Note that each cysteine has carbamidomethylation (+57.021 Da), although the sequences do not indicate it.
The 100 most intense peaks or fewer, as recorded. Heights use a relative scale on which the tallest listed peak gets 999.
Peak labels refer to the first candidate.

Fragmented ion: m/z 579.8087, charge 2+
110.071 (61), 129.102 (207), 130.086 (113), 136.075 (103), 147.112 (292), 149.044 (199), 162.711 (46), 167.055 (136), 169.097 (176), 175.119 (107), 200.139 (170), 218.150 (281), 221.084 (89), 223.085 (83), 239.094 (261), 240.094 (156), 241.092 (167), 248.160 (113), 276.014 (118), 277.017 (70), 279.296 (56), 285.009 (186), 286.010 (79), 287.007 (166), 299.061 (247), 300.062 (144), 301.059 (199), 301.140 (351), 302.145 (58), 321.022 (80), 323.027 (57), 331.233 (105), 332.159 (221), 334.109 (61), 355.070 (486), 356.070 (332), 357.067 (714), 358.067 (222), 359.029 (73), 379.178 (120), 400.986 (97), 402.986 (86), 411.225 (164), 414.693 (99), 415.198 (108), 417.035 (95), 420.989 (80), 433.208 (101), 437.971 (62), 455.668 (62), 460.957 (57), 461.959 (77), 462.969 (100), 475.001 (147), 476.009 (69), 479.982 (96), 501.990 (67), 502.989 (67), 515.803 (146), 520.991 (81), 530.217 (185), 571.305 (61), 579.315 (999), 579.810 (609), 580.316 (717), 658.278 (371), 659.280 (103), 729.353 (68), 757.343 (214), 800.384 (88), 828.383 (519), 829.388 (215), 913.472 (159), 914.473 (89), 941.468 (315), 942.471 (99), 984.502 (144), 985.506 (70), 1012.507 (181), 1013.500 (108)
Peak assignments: 147.112 y1 +K | 218.150 y2 +A | 331.233 y3 +L | 415.198 b3 +REE | 530.217 b4 +D | 658.278 b5 +Q | 757.343 b6 +V | 379.178 b6^2 | 828.383 b7 +A | 414.693 b7^2 | 941.468 b8 +L | 1012.507 b9 +A | 129.102 y1-18 | 130.086 y1-17 | 200.139 y2-18 | 984.502 y9-18 | 729.353 a6 | 800.384 a7 | 913.472 a8 | 579.810 precursor^2 | 580.316 precursor^2 M+1 | 659.280 b5 M+1 | 829.388 b7 M+1 | 914.473 a8 M+1 | 942.471 b8 M+1 | 985.506 y9-18 M+1
First choice: REEDQVALAK
Match confidence: 0.99
Molecular formula: C48H83N15O18
Theoretical neutral mass: 1157.6041 Da
Matched intensity: 40%
Bonds covered: 7 of 9

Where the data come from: Organism: Arabidopsis thaliana. Sample conditions: genotype: PRR9:PRR9-GFP transgenic; material: seedlings; treatment: blue light 40 µmol m-2 s-1; time: 5 h blue light from ZT0 (ZT5); medium: MS medium with 3% sucrose; extract: GFP-Trap immunoprecipitation of PRR9-GFP, on-bead trypsin digest. Proteolytic enzyme: trypsin. Spectra were acquired by HCD fragmentation; the instrument was Orbitrap Fusion Lumos.